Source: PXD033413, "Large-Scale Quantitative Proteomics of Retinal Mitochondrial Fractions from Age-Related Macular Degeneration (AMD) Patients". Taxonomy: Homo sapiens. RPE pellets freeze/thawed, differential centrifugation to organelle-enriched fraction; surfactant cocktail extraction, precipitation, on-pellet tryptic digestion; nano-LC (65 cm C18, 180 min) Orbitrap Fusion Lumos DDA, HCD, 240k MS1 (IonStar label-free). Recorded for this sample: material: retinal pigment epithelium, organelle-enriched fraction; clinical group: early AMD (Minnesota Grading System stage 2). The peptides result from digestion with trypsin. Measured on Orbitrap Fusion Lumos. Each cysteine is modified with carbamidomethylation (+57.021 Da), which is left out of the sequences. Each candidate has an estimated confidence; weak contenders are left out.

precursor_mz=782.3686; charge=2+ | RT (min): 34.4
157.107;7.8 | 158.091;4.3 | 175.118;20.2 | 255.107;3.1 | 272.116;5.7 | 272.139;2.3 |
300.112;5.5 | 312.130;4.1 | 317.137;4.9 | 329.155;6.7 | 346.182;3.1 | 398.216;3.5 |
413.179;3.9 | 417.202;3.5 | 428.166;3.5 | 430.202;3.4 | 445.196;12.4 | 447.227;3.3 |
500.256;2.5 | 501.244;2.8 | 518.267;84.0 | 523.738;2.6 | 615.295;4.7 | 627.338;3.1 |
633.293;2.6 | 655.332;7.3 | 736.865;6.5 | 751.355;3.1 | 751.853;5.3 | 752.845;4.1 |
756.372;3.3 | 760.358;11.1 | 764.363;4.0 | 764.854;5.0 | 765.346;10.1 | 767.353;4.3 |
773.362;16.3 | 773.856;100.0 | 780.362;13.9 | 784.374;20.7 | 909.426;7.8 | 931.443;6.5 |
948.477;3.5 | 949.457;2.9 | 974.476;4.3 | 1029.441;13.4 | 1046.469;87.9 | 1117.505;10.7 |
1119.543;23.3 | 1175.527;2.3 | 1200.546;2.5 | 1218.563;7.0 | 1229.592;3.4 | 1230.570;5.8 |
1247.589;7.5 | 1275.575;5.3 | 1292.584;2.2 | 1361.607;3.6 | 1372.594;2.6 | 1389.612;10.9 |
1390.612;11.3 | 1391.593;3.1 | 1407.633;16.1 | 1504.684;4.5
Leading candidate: RCQPIEFDATGNR - almost certain, 99%
Modified residues: only the fixed ones | Chemical formula: C64H102N22O22S | Calculated mass: 1562.7260 Da | Explained intensity: 83% | Backbone bonds with an ion: 11 of 12 | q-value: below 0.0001 | Protein's organism: Homo sapiens | Precursor neutral mass: 1562.723 Da
Identified fragments: 157.11 [y1-H2O]; 158.09 [y1-NH3]; 175.12 [y1]; 300.11 [b2-NH3]; 317.14 [b2]; 329.16 [y3-NH3]; 346.18 [y3]; 417.20 [a3]; 428.17 [b3-NH3]; 430.20 [y4-NH3]; 445.20 [b3]; 447.23 [y4]; 500.26 [y5-H2O]; 501.24 [y5-NH3]; 518.27 [y5]; 523.74 [b8++]; 627.34 [a5]; 633.29 [y6]; 655.33 [b5]; 767.35 [b6-NH3]; 773.36 [precursor-H2O++]; 773.86 [precursor-NH3++]; 780.36 [y7]; 784.37 [b6]; 931.44 [b7]; 1029.44 [b8-NH3]; 1046.47 [b8]; 1117.51 [b9]; 1119.54 [y10]; 1200.55 [b10-H2O]; 1218.56 [b10]; 1229.59 [y11-H2O]; 1230.57 [y11-NH3]; 1247.59 [y11]; 1275.58 [b11]; 1372.59 [b12-NH3]; 1389.61 [b12]; 1390.61 [y12-NH3]; 1407.63 [y12]